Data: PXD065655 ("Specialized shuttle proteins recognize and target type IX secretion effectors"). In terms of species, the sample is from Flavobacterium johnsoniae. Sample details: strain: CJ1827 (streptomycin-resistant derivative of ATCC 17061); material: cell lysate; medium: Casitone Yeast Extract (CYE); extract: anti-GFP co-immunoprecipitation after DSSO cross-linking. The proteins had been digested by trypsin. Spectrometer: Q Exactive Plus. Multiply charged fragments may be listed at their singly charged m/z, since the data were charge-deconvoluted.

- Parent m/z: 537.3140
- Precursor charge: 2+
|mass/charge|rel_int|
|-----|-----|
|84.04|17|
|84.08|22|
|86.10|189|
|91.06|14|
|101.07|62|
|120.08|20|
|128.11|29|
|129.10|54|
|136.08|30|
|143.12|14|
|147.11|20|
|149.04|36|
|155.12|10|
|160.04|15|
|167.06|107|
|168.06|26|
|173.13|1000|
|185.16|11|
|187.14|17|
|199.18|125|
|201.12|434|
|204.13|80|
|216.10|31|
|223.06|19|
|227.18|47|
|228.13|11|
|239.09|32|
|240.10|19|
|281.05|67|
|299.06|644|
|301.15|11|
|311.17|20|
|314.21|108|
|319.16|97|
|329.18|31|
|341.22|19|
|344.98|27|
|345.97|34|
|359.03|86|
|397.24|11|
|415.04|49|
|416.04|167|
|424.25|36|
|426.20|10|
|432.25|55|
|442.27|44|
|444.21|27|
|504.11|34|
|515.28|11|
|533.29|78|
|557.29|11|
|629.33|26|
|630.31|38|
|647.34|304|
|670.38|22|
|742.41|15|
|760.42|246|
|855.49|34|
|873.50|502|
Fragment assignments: 147.11 y1 | 204.13 y2 | 319.16 y3 | 432.25 y4 | 533.29 y5 | 647.34 y6 | 760.42 y7 | 873.50 y8 | 201.12 b2 | 314.21 b3 | 129.10 y1-H2O | 301.15 y3-H2O | 515.28 y5-H2O | 629.33 y6-H2O | 630.31 y6-NH3 | 742.41 y7-H2O | 855.49 y8-H2O | 173.13 a2 | 199.18 internal LI-CO | 216.10 internal NT | 227.18 internal LI | 228.13 internal IN | 311.17 internal INT-H2O | 329.18 internal INT | 341.22 internal LIN | 442.27 internal LINT | 444.21 internal NTID | 84.08 immonium K-NH3 | 86.10 immonium L/I
Best candidate: TVLINTIDGK [toss-up]; TVLINTLDGK [toss-up]
The I/L forms fit the peaks equally well.
Precursor neutral mass: 1072.613 Da